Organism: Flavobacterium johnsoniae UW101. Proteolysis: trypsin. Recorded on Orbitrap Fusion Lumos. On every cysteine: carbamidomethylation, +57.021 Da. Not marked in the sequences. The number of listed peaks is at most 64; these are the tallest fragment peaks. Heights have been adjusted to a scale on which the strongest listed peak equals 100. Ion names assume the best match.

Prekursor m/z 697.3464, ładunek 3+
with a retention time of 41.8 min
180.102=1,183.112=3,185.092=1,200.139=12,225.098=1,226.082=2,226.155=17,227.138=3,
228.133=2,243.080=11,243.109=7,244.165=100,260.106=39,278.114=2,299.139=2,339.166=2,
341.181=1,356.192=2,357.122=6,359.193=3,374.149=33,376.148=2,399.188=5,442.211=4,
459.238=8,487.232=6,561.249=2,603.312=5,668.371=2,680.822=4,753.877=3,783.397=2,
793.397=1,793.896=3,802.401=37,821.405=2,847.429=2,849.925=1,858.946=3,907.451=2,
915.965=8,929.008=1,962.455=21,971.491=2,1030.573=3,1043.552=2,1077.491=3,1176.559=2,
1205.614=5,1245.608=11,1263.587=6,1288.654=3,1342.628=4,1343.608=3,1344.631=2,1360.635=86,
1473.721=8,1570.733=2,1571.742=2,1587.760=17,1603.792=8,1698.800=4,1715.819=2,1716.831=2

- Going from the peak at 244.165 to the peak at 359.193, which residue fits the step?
  Observed 115.028, residue mass 115.027, matched to aspartate (D).

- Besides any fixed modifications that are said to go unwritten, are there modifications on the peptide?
  No modifications to list.

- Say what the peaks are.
    244.165 y_2
  359.193 y_3
  180.102 y_3^2+
  561.249 y_5
  821.405 y_7
  1205.614 y_10
  603.312 y_10^2+
  753.877 y_13^2+
  1603.792 y_14
  802.401 y_14^2+
  858.946 y_15^2+
  915.965 y_16^2+
  260.106 b_2
  374.149 b_3
  487.232 b_4
  226.155 y_2-H2O
  227.138 y_2-NH3
  341.181 y_3-H2O
  793.397 y_14-H2O^2+
  793.896 y_14-NH3^2+
  907.451 y_16-NH3^2+
  243.080 b_2-NH3
  357.122 b_3-NH3
  459.238 a_4
  185.092 PS internal
  200.139 NI-CO internal
  228.133 NI internal
  243.109 QN internal
  356.192 QNI internal
  399.188 PSVD internal
  668.371 PSVDLR internal

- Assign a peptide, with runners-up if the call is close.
  MQNIPSVDLRDFLSDDPK - 0.99

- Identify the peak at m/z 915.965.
  m/z 915.965 is assigned as y_16^2+, that is, the last 16 residues (NIPSVDLRDFLSDDPK), charge 2+.

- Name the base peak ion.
  m/z 244.165 is y_2: the last 2 residues (PK), charge 1+.

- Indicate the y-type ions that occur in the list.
  y2, y3, y5, y7, y10, y13, y14, y15 and y16.